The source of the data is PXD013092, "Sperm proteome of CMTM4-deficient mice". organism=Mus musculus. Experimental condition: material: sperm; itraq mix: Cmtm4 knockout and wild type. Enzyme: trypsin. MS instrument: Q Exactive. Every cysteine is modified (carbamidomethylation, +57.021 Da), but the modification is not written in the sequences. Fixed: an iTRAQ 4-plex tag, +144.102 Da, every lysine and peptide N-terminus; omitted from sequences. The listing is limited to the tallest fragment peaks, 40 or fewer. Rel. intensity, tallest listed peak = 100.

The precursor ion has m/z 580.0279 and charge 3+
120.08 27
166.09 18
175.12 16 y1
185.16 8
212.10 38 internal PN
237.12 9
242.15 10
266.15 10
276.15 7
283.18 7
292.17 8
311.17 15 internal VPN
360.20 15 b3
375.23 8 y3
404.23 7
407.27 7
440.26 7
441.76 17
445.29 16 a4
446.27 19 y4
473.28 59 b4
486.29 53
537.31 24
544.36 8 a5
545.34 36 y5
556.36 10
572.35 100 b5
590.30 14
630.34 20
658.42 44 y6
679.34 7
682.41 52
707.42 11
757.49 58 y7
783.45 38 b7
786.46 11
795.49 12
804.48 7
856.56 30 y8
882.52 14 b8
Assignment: ASGLVPNVVVLVATVR
Reliability: firm
PTMs: only the fixed ones | Molecular formula: C76[13C]3H140N21[15N]O21 | Calculated monoisotopic mass: 1737.0634 Da | Mass error: -0.9 ppm | Intensity explained: 59% | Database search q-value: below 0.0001 | Source protein: Monofunctional C1-tetrahydrofolate synthase, mitochondrial (Mthfd1l, Q3V3R1) | Measured neutral mass: 1737.062 Da | Residues the ladder does not order: A1-G3, P6-N7, T14-V15